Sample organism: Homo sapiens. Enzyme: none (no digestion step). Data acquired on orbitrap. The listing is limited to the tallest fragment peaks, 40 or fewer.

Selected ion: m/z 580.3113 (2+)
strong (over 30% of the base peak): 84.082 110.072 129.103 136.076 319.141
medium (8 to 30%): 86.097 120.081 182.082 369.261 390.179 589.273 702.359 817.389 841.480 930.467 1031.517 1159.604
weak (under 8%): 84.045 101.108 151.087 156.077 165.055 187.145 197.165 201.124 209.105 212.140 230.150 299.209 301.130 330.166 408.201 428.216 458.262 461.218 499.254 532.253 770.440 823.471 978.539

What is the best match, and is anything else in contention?
KTIDLGAAAHY
Certainty: 99%

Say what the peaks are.
84.082 K-17 immonium | 86.097 L/I immonium | 101.108 a1 | 110.072 H immonium | 136.076 Y immonium | 182.082 y1 | 209.105 AH internal | 212.140 b2-18 | 230.150 b2 | 301.130 y2-18 | 319.141 y2 | 330.166 TID internal | 390.179 y3 | 458.262 b4 | 461.218 y4 | 532.253 y5 | 589.273 y6 | 702.359 y7 | 770.440 b8 | 817.389 y8 | 823.471 b9-18 | 841.480 b9 | 930.467 y9 | 978.539 b10 | 1031.517 y10